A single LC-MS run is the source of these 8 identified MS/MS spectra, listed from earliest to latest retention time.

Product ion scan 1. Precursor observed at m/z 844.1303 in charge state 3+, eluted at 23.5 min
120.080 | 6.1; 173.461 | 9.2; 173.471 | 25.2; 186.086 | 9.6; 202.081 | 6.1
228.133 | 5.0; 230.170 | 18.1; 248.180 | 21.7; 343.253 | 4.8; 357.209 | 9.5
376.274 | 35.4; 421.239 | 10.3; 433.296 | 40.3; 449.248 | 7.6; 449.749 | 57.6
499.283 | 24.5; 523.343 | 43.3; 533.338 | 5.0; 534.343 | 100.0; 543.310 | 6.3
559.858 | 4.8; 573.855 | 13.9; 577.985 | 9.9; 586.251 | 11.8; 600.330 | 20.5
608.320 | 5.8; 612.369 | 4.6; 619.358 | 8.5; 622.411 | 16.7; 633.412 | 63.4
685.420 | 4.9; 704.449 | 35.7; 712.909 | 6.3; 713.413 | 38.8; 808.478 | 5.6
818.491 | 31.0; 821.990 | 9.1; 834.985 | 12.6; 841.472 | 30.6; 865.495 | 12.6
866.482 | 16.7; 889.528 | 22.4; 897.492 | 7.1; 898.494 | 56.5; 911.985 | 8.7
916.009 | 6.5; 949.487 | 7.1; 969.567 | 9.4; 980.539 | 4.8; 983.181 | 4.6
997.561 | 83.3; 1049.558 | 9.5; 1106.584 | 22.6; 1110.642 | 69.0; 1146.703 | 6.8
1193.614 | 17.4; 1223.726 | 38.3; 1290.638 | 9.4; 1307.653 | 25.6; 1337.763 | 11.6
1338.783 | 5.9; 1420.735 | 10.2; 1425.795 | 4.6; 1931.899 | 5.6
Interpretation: (tmt)-ANQGIQGVIINSGC(cam)ANAVTGK(tmt) (confidence 99%)
Fragment matches:
120.080 | 6.1 (?); 173.461 | 9.2 (?); 173.471 | 25.2 (?); 186.086 | 9.6 (int QG); 202.081 | 6.1 (int NS)
228.133 | 5.0 (int IN); 230.170 | 18.1 (cleaved tag); 248.180 | 21.7 (?); 343.253 | 4.8 (?); 357.209 | 9.5 (?)
376.274 | 35.4 (y1); 421.239 | 10.3 (?); 433.296 | 40.3 (y2); 449.248 | 7.6 (?); 449.749 | 57.6 (?)
499.283 | 24.5 (?); 523.343 | 43.3 (?); 533.338 | 5.0 (?); 534.343 | 100.0 (y3); 543.310 | 6.3 (b3)
559.858 | 4.8 (?); 573.855 | 13.9 (?); 577.985 | 9.9 (?); 586.251 | 11.8 (?); 600.330 | 20.5 (b4)
608.320 | 5.8 (?); 612.369 | 4.6 (?); 619.358 | 8.5 (?); 622.411 | 16.7 (?); 633.412 | 63.4 (y4)
685.420 | 4.9 (a5); 704.449 | 35.7 (y5); 712.909 | 6.3 (?); 713.413 | 38.8 (b5); 808.478 | 5.6 (?)
818.491 | 31.0 (y6); 821.990 | 9.1 (?); 834.985 | 12.6 (?); 841.472 | 30.6 (b6); 865.495 | 12.6 (?)
866.482 | 16.7 (?); 889.528 | 22.4 (y7); 897.492 | 7.1 (?); 898.494 | 56.5 (b7); 911.985 | 8.7 (?)
916.009 | 6.5 (?); 949.487 | 7.1 (?); 969.567 | 9.4 (a8); 980.539 | 4.8 (b8-NH3); 983.181 | 4.6 (?)
997.561 | 83.3 (b8); 1049.558 | 9.5 (y8); 1106.584 | 22.6 (y9); 1110.642 | 69.0 (b9); 1146.703 | 6.8 (?)
1193.614 | 17.4 (y10); 1223.726 | 38.3 (b10); 1290.638 | 9.4 (y11-NH3); 1307.653 | 25.6 (y11); 1337.763 | 11.6 (b11)
1338.783 | 5.9 (?); 1420.735 | 10.2 (y12); 1425.795 | 4.6 (?); 1931.899 | 5.6 (?)

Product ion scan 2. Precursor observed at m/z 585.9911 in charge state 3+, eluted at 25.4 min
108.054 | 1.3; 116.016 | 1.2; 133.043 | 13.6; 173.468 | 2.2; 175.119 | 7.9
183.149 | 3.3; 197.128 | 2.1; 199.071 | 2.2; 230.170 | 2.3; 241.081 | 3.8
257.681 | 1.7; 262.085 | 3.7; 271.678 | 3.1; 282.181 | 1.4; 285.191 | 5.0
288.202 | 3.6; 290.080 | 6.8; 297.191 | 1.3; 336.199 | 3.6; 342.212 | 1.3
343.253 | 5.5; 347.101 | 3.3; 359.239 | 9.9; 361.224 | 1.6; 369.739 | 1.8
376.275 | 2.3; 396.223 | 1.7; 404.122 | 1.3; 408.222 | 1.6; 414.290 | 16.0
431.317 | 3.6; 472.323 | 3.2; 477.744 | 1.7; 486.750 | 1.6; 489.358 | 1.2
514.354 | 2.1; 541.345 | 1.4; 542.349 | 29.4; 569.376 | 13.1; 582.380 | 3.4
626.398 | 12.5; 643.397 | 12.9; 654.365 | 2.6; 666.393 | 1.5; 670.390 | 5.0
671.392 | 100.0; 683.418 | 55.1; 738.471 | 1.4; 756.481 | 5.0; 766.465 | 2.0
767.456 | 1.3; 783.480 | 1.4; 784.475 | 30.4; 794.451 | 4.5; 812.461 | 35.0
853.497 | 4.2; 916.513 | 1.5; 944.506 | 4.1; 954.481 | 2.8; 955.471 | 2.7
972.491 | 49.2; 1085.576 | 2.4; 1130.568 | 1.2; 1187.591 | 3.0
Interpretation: (tmt)-LAQEIC(cam)EGGPIAIR (confidence 99%)
Fragment matches:
108.054 | 1.3 (?); 116.016 | 1.2 (?); 133.043 | 13.6 (Imm-C(cam)); 173.468 | 2.2 (?); 175.119 | 7.9 (y1)
183.149 | 3.3 (?); 197.128 | 2.1 (?); 199.071 | 2.2 (?); 230.170 | 2.3 (cleaved tag); 241.081 | 3.8 (?)
257.681 | 1.7 (?); 262.085 | 3.7 (int C(cam)E-CO); 271.678 | 3.1 (?); 282.181 | 1.4 (int PIA); 285.191 | 5.0 (y5++)
288.202 | 3.6 (y2); 290.080 | 6.8 (int C(cam)E); 297.191 | 1.3 (?); 336.199 | 3.6 (?); 342.212 | 1.3 (y7++)
343.253 | 5.5 (b1); 347.101 | 3.3 (int C(cam)EG); 359.239 | 9.9 (y3); 361.224 | 1.6 (?); 369.739 | 1.8 (?)
376.275 | 2.3 (?); 396.223 | 1.7 (?); 404.122 | 1.3 (int C(cam)EGG); 408.222 | 1.6 (?); 414.290 | 16.0 (b2)
431.317 | 3.6 (?); 472.323 | 3.2 (y4); 477.744 | 1.7 (y9-H2O++); 486.750 | 1.6 (y9++); 489.358 | 1.2 (?)
514.354 | 2.1 (a3); 541.345 | 1.4 (?); 542.349 | 29.4 (b3); 569.376 | 13.1 (y5); 582.380 | 3.4 (?)
626.398 | 12.5 (y6); 643.397 | 12.9 (a4); 654.365 | 2.6 (b4-NH3); 666.393 | 1.5 (y7-NH3); 670.390 | 5.0 (?)
671.392 | 100.0 (b4); 683.418 | 55.1 (y7); 738.471 | 1.4 (?); 756.481 | 5.0 (a5); 766.465 | 2.0 (b5-H2O)
767.456 | 1.3 (?); 783.480 | 1.4 (?); 784.475 | 30.4 (b5); 794.451 | 4.5 (y8-H2O); 812.461 | 35.0 (y8)
853.497 | 4.2 (?); 916.513 | 1.5 (a6); 944.506 | 4.1 (b6); 954.481 | 2.8 (y9-H2O); 955.471 | 2.7 (y9-NH3)
972.491 | 49.2 (y9); 1085.576 | 2.4 (y10); 1130.568 | 1.2 (b8); 1187.591 | 3.0 (b9)

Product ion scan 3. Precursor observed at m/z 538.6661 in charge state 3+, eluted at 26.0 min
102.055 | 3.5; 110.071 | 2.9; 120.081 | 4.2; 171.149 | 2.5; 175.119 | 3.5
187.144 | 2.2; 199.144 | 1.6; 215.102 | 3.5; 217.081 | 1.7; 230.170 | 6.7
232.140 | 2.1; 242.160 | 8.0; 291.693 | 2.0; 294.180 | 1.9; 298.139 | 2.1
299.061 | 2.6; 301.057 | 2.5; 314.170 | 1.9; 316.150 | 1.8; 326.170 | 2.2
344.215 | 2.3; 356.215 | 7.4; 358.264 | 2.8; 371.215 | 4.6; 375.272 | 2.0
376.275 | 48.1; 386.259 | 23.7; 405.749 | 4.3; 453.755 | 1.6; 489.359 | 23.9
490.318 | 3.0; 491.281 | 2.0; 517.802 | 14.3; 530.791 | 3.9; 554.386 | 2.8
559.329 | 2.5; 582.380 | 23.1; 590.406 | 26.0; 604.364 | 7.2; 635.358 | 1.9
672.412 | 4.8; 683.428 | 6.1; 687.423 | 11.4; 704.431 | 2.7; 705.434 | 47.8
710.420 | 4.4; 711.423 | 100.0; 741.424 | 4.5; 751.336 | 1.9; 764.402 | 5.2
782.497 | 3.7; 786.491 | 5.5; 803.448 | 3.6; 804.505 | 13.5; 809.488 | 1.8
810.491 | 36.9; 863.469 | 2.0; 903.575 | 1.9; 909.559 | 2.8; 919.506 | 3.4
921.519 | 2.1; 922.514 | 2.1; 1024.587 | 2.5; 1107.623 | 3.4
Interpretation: (tmt)-GVPVEVVDTIK(tmt) (confidence 99%)
Fragment matches:
102.055 | 3.5 (Imm-E); 110.071 | 2.9 (?); 120.081 | 4.2 (?); 171.149 | 2.5 (int VV-CO); 175.119 | 3.5 (?)
187.144 | 2.2 (?); 199.144 | 1.6 (int VV); 215.102 | 3.5 (int VD); 217.081 | 1.7 (int DT); 230.170 | 6.7 (cleaved tag)
232.140 | 2.1 (?); 242.160 | 8.0 (?); 291.693 | 2.0 (?); 294.180 | 1.9 (?); 298.139 | 2.1 (int VDT-H2O)
299.061 | 2.6 (?); 301.057 | 2.5 (?); 314.170 | 1.9 (int VVD); 316.150 | 1.8 (int VDT); 326.170 | 2.2 (int PVE)
344.215 | 2.3 (y4-H2O++); 356.215 | 7.4 (?); 358.264 | 2.8 (a2); 371.215 | 4.6 (?); 375.272 | 2.0 (?)
376.275 | 48.1 (y1); 386.259 | 23.7 (b2); 405.749 | 4.3 (?); 453.755 | 1.6 (?); 489.359 | 23.9 (y2)
490.318 | 3.0 (?); 491.281 | 2.0 (?); 517.802 | 14.3 (?); 530.791 | 3.9 (?); 554.386 | 2.8 (a4)
559.329 | 2.5 (?); 582.380 | 23.1 (b4); 590.406 | 26.0 (y3); 604.364 | 7.2 (?); 635.358 | 1.9 (?)
672.412 | 4.8 (?); 683.428 | 6.1 (a5); 687.423 | 11.4 (y4-H2O); 704.431 | 2.7 (?); 705.434 | 47.8 (y4)
710.420 | 4.4 (?); 711.423 | 100.0 (b5); 741.424 | 4.5 (?); 751.336 | 1.9 (?); 764.402 | 5.2 (?)
782.497 | 3.7 (a6); 786.491 | 5.5 (y5-H2O); 803.448 | 3.6 (?); 804.505 | 13.5 (y5); 809.488 | 1.8 (?)
810.491 | 36.9 (b6); 863.469 | 2.0 (?); 903.575 | 1.9 (y6); 909.559 | 2.8 (b7); 919.506 | 3.4 (?)
921.519 | 2.1 (?); 922.514 | 2.1 (?); 1024.587 | 2.5 (b8); 1107.623 | 3.4 (b9-H2O)

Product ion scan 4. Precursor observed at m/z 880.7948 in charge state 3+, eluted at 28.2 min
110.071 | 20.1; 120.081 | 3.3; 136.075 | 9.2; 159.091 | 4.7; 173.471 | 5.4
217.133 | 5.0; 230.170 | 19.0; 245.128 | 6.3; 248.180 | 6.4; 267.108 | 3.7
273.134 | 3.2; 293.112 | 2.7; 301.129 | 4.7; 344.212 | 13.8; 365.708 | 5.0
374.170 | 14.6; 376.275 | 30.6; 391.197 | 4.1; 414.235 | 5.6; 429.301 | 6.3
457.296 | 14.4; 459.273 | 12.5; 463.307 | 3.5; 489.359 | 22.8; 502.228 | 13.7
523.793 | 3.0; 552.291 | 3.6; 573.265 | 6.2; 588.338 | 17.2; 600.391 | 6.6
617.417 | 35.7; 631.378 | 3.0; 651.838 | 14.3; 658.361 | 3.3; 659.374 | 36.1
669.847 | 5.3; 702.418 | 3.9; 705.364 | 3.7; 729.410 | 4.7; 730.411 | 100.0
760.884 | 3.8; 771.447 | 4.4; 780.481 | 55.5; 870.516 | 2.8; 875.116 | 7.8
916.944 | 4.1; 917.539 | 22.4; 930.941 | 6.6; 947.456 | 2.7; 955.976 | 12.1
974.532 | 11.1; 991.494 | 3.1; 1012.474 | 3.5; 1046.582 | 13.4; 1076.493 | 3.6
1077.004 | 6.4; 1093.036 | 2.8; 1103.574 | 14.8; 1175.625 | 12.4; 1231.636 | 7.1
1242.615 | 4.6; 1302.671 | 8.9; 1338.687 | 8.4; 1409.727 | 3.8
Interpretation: (tmt)-NIMAAPFEQAYEEHYQLK(tmt) (confidence 90%)
Fragment matches:
110.071 | 20.1 (Imm-H); 120.081 | 3.3 (Imm-F); 136.075 | 9.2 (Imm-Y); 159.091 | 4.7 (?); 173.471 | 5.4 (?)
217.133 | 5.0 (int PF-CO); 230.170 | 19.0 (cleaved tag); 245.128 | 6.3 (int PF); 248.180 | 6.4 (?); 267.108 | 3.7 (int EH)
273.134 | 3.2 (int HY-CO); 293.112 | 2.7 (int YE); 301.129 | 4.7 (int HY); 344.212 | 13.8 (b1); 365.708 | 5.0 (?)
374.170 | 14.6 (int PFE); 376.275 | 30.6 (y1); 391.197 | 4.1 (?); 414.235 | 5.6 (?); 429.301 | 6.3 (a2)
457.296 | 14.4 (b2); 459.273 | 12.5 (y5++); 463.307 | 3.5 (?); 489.359 | 22.8 (y2); 502.228 | 13.7 (int PFEQ)
523.793 | 3.0 (y6++); 552.291 | 3.6 (?); 573.265 | 6.2 (int PFEQA); 588.338 | 17.2 (b3); 600.391 | 6.6 (y3-NH3)
617.417 | 35.7 (y3); 631.378 | 3.0 (a4); 651.838 | 14.3 (?); 658.361 | 3.3 (?); 659.374 | 36.1 (b4)
669.847 | 5.3 (y8++); 702.418 | 3.9 (a5); 705.364 | 3.7 (y9++); 729.410 | 4.7 (?); 730.411 | 100.0 (b5)
760.884 | 3.8 (y10-NH3++); 771.447 | 4.4 (?); 780.481 | 55.5 (y4); 870.516 | 2.8 (?); 875.116 | 7.8 (precursor-NH3+++)
916.944 | 4.1 (?); 917.539 | 22.4 (y5); 930.941 | 6.6 (b14++); 947.456 | 2.7 (y13-NH3++); 955.976 | 12.1 (y13++)
974.532 | 11.1 (b7); 991.494 | 3.1 (y14++); 1012.474 | 3.5 (b15++); 1046.582 | 13.4 (y6); 1076.493 | 3.6 (b16++)
1077.004 | 6.4 (b16++ 13C); 1093.036 | 2.8 (?); 1103.574 | 14.8 (b8); 1175.625 | 12.4 (y7); 1231.636 | 7.1 (b9)
1242.615 | 4.6 (?); 1302.671 | 8.9 (b10); 1338.687 | 8.4 (y8); 1409.727 | 3.8 (y9)

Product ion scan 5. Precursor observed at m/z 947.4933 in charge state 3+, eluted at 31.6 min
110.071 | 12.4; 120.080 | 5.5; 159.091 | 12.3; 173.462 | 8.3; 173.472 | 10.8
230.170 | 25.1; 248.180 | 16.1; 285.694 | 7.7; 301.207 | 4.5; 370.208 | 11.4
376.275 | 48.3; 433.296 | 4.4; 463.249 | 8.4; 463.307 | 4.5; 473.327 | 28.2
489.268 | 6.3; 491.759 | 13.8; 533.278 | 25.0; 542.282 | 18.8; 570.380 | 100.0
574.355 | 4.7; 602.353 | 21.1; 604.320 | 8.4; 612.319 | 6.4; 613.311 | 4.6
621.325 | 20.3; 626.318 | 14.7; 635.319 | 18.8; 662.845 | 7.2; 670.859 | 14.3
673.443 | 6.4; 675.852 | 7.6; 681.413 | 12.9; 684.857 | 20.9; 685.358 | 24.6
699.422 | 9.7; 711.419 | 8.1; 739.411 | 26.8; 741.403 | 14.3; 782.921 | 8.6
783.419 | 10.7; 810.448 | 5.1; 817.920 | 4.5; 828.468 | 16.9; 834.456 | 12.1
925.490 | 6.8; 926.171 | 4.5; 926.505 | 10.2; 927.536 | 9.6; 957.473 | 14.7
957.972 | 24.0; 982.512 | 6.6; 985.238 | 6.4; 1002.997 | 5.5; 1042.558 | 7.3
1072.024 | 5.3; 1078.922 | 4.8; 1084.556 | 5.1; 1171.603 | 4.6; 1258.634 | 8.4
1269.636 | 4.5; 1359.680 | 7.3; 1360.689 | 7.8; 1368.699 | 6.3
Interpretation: (tmt)-AMGIHWGTWVLTSEDVEEPPK(tmt) (confidence 99%)
Fragment matches:
110.071 | 12.4 (Imm-H); 120.080 | 5.5 (?); 159.091 | 12.3 (Imm-W); 173.462 | 8.3 (?); 173.472 | 10.8 (?)
230.170 | 25.1 (cleaved tag); 248.180 | 16.1 (?); 285.694 | 7.7 (y3++); 301.207 | 4.5 (b1); 370.208 | 11.4 (b5++)
376.275 | 48.3 (y1); 433.296 | 4.4 (?); 463.249 | 8.4 (b6++); 463.307 | 4.5 (?); 473.327 | 28.2 (y2)
489.268 | 6.3 (b3); 491.759 | 13.8 (b7++); 533.278 | 25.0 (b8-H2O++); 542.282 | 18.8 (b8++); 570.380 | 100.0 (y3)
574.355 | 4.7 (a4); 602.353 | 21.1 (b4); 604.320 | 8.4 (?); 612.319 | 6.4 (?); 613.311 | 4.6 (?)
621.325 | 20.3 (?); 626.318 | 14.7 (b9-H2O++); 635.319 | 18.8 (b9++); 662.845 | 7.2 (?); 670.859 | 14.3 (?)
673.443 | 6.4 (?); 675.852 | 7.6 (b10-H2O++); 681.413 | 12.9 (y4-H2O); 684.857 | 20.9 (b10++); 685.358 | 24.6 (b10++ 13C)
699.422 | 9.7 (y4); 711.419 | 8.1 (a5); 739.411 | 26.8 (b5); 741.403 | 14.3 (b11++); 782.921 | 8.6 (b12-H2O++)
783.419 | 10.7 (b12-H2O++ 13C); 810.448 | 5.1 (y5-H2O); 817.920 | 4.5 (?); 828.468 | 16.9 (y5); 834.456 | 12.1 (?)
925.490 | 6.8 (b6); 926.171 | 4.5 (?); 926.505 | 10.2 (?); 927.536 | 9.6 (y6); 957.473 | 14.7 (b15++)
957.972 | 24.0 (b15++ 13C); 982.512 | 6.6 (b7); 985.238 | 6.4 (?); 1002.997 | 5.5 (?); 1042.558 | 7.3 (y7)
1072.024 | 5.3 (?); 1078.922 | 4.8 (?); 1084.556 | 5.1 (?); 1171.603 | 4.6 (y8); 1258.634 | 8.4 (y9)
1269.636 | 4.5 (b9); 1359.680 | 7.3 (y10); 1360.689 | 7.8 (y10 13C); 1368.699 | 6.3 (b10)

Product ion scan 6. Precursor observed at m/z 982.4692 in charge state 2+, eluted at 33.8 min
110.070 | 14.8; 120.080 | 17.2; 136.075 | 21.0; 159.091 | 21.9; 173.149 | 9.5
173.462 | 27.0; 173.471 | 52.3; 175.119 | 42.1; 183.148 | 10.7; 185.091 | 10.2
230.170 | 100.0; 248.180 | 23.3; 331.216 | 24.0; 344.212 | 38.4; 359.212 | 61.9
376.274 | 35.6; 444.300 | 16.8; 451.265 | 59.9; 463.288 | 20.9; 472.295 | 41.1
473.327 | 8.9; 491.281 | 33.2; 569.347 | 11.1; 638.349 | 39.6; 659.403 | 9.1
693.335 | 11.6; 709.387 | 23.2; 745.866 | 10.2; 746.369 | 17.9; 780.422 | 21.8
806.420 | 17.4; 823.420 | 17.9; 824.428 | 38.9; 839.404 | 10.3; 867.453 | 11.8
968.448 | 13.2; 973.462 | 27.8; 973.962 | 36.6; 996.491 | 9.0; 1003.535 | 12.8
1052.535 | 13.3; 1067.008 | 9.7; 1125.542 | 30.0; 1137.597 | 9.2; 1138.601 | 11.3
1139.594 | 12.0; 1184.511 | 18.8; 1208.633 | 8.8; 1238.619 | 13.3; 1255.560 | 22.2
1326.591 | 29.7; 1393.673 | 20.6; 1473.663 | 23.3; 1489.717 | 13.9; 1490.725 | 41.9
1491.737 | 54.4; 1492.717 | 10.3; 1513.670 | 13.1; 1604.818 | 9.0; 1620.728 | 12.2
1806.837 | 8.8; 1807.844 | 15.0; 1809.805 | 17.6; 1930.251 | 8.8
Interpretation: (tmt)-NFFAASEEIC(cam)DYLR (confidence 99%)
Fragment matches:
110.070 | 14.8 (?); 120.080 | 17.2 (Imm-F); 136.075 | 21.0 (Imm-Y); 159.091 | 21.9 (?); 173.149 | 9.5 (?)
173.462 | 27.0 (?); 173.471 | 52.3 (?); 175.119 | 42.1 (y1); 183.148 | 10.7 (?); 185.091 | 10.2 (?)
230.170 | 100.0 (cleaved tag); 248.180 | 23.3 (?); 331.216 | 24.0 (?); 344.212 | 38.4 (b1); 359.212 | 61.9 (?)
376.274 | 35.6 (?); 444.300 | 16.8 (?); 451.265 | 59.9 (y3); 463.288 | 20.9 (a2); 472.295 | 41.1 (?)
473.327 | 8.9 (?); 491.281 | 33.2 (b2); 569.347 | 11.1 (?); 638.349 | 39.6 (b3); 659.403 | 9.1 (?)
693.335 | 11.6 (?); 709.387 | 23.2 (b4); 745.866 | 10.2 (?); 746.369 | 17.9 (?); 780.422 | 21.8 (b5)
806.420 | 17.4 (?); 823.420 | 17.9 (?); 824.428 | 38.9 (?); 839.404 | 10.3 (y6); 867.453 | 11.8 (b6)
968.448 | 13.2 (y7); 973.462 | 27.8 (precursor-H2O++); 973.962 | 36.6 (precursor-NH3++); 996.491 | 9.0 (b7); 1003.535 | 12.8 (?)
1052.535 | 13.3 (?); 1067.008 | 9.7 (?); 1125.542 | 30.0 (b8); 1137.597 | 9.2 (?); 1138.601 | 11.3 (?)
1139.594 | 12.0 (?); 1184.511 | 18.8 (y9); 1208.633 | 8.8 (?); 1238.619 | 13.3 (b9); 1255.560 | 22.2 (y10)
1326.591 | 29.7 (y11); 1393.673 | 20.6 (?); 1473.663 | 23.3 (y12); 1489.717 | 13.9 (?); 1490.725 | 41.9 (?)
1491.737 | 54.4 (?); 1492.717 | 10.3 (?); 1513.670 | 13.1 (b11); 1604.818 | 9.0 (?); 1620.728 | 12.2 (y13)
1806.837 | 8.8 (?); 1807.844 | 15.0 (?); 1809.805 | 17.6 (?); 1930.251 | 8.8 (?)

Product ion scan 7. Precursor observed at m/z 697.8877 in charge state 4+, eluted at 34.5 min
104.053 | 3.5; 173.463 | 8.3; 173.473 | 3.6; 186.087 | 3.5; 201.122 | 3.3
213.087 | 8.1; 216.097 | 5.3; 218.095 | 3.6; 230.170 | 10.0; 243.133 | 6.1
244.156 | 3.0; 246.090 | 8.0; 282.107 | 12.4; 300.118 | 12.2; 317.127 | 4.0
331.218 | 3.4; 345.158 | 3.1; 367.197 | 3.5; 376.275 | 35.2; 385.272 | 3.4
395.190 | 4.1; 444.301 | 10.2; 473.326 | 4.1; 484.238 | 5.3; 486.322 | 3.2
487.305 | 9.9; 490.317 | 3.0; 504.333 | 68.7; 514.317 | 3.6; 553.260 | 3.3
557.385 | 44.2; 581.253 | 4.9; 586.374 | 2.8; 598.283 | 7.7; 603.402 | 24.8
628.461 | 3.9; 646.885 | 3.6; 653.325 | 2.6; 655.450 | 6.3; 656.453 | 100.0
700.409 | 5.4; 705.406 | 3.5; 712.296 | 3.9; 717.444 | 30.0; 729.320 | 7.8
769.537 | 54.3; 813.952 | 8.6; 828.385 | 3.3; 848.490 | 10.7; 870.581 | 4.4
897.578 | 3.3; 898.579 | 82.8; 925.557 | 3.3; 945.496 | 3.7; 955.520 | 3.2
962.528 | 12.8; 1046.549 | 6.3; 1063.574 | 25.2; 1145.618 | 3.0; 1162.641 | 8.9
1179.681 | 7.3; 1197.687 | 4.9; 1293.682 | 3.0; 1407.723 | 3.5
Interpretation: (tmt)-TILVIEPDSLANMVTNMNVQK(tmt) (confidence 99%)
Fragment matches:
104.053 | 3.5 (Imm-M); 173.463 | 8.3 (?); 173.473 | 3.6 (?); 186.087 | 3.5 (int AN); 201.122 | 3.3 (int SL)
213.087 | 8.1 (int PD); 216.097 | 5.3 (int TN); 218.095 | 3.6 (int NM-CO); 230.170 | 10.0 (cleaved tag); 243.133 | 6.1 (int IE)
244.156 | 3.0 (y2-NH3++); 246.090 | 8.0 (int NM); 282.107 | 12.4 (int PDS-H2O); 300.118 | 12.2 (int PDS); 317.127 | 4.0 (int ANM)
331.218 | 3.4 (b1); 345.158 | 3.1 (int NMV); 367.197 | 3.5 (?); 376.275 | 35.2 (y1); 385.272 | 3.4 (?)
395.190 | 4.1 (?); 444.301 | 10.2 (b2); 473.326 | 4.1 (?); 484.238 | 5.3 (int PDSLA); 486.322 | 3.2 (y2-H2O)
487.305 | 9.9 (y2-NH3); 490.317 | 3.0 (?); 504.333 | 68.7 (y2); 514.317 | 3.6 (?); 553.260 | 3.3 (?)
557.385 | 44.2 (b3); 581.253 | 4.9 (?); 586.374 | 2.8 (y3-NH3); 598.283 | 7.7 (int PDSLAN); 603.402 | 24.8 (y3)
628.461 | 3.9 (a4); 646.885 | 3.6 (?); 653.325 | 2.6 (?); 655.450 | 6.3 (?); 656.453 | 100.0 (b4)
700.409 | 5.4 (?); 705.406 | 3.5 (?); 712.296 | 3.9 (?); 717.444 | 30.0 (y4); 729.320 | 7.8 (?)
769.537 | 54.3 (b5); 813.952 | 8.6 (?); 828.385 | 3.3 (?); 848.490 | 10.7 (y5); 870.581 | 4.4 (a6)
897.578 | 3.3 (?); 898.579 | 82.8 (b6); 925.557 | 3.3 (?); 945.496 | 3.7 (y6-NH3); 955.520 | 3.2 (?)
962.528 | 12.8 (y6); 1046.549 | 6.3 (y7-NH3); 1063.574 | 25.2 (y7); 1145.618 | 3.0 (y8-NH3); 1162.641 | 8.9 (y8)
1179.681 | 7.3 (b9-H2O); 1197.687 | 4.9 (b9); 1293.682 | 3.0 (y9); 1407.723 | 3.5 (y10)

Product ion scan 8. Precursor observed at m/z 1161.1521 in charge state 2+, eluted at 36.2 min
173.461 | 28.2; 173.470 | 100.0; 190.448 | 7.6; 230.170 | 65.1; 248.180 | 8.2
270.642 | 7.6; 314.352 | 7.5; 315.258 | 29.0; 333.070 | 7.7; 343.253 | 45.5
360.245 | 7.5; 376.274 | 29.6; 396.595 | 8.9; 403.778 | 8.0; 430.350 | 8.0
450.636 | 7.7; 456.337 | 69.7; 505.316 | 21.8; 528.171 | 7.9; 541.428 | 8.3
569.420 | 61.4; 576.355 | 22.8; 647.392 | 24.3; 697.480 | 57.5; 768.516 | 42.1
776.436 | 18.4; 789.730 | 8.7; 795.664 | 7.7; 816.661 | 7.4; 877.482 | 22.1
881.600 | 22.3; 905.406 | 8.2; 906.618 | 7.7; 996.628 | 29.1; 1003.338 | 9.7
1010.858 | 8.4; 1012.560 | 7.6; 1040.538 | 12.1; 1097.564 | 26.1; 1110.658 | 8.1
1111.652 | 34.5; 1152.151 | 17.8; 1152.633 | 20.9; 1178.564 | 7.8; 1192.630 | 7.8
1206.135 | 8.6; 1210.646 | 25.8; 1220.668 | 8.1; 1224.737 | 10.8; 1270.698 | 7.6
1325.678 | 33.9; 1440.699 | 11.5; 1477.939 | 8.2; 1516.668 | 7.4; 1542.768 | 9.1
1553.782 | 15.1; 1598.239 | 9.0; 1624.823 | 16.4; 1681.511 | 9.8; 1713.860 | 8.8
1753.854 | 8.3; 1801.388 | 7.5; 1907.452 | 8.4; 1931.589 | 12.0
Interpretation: (tmt)-ILIQALDDLGYTEAAEK(tmt) (confidence 99%)
Fragment matches:
173.461 | 28.2 (?); 173.470 | 100.0 (?); 190.448 | 7.6 (?); 230.170 | 65.1 (cleaved tag); 248.180 | 8.2 (?)
270.642 | 7.6 (?); 314.352 | 7.5 (?); 315.258 | 29.0 (a1); 333.070 | 7.7 (?); 343.253 | 45.5 (b1)
360.245 | 7.5 (?); 376.274 | 29.6 (y1); 396.595 | 8.9 (?); 403.778 | 8.0 (?); 430.350 | 8.0 (?)
450.636 | 7.7 (?); 456.337 | 69.7 (b2); 505.316 | 21.8 (y2); 528.171 | 7.9 (?); 541.428 | 8.3 (a3)
569.420 | 61.4 (b3); 576.355 | 22.8 (y3); 647.392 | 24.3 (y4); 697.480 | 57.5 (b4); 768.516 | 42.1 (b5)
776.436 | 18.4 (y5); 789.730 | 8.7 (?); 795.664 | 7.7 (?); 816.661 | 7.4 (?); 877.482 | 22.1 (y6)
881.600 | 22.3 (b6); 905.406 | 8.2 (?); 906.618 | 7.7 (?); 996.628 | 29.1 (b7); 1003.338 | 9.7 (?)
1010.858 | 8.4 (?); 1012.560 | 7.6 (?); 1040.538 | 12.1 (y7); 1097.564 | 26.1 (y8); 1110.658 | 8.1 (?)
1111.652 | 34.5 (b8); 1152.151 | 17.8 (precursor-H2O++); 1152.633 | 20.9 (precursor-NH3++); 1178.564 | 7.8 (?); 1192.630 | 7.8 (y9-H2O)
1206.135 | 8.6 (?); 1210.646 | 25.8 (y9); 1220.668 | 8.1 (?); 1224.737 | 10.8 (b9); 1270.698 | 7.6 (?)
1325.678 | 33.9 (y10); 1440.699 | 11.5 (y11); 1477.939 | 8.2 (?); 1516.668 | 7.4 (?); 1542.768 | 9.1 (?)
1553.782 | 15.1 (y12); 1598.239 | 9.0 (?); 1624.823 | 16.4 (y13); 1681.511 | 9.8 (?); 1713.860 | 8.8 (?)
1753.854 | 8.3 (?); 1801.388 | 7.5 (?); 1907.452 | 8.4 (?); 1931.589 | 12.0 (?)

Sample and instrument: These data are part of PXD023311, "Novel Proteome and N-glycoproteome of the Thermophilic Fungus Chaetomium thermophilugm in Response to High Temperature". The sample analysed here came from Thermochaetoides thermophila. Sample details: strain: CGMCC 3.17990; material: mycelium; medium: CCM medium; time: 3 days growth; temperature: 30, 50 and 55 °C mixed in one TMT set; fraction: 1. Protein digestion was performed with trypsin. Measured on Q Exactive Plus (HCD).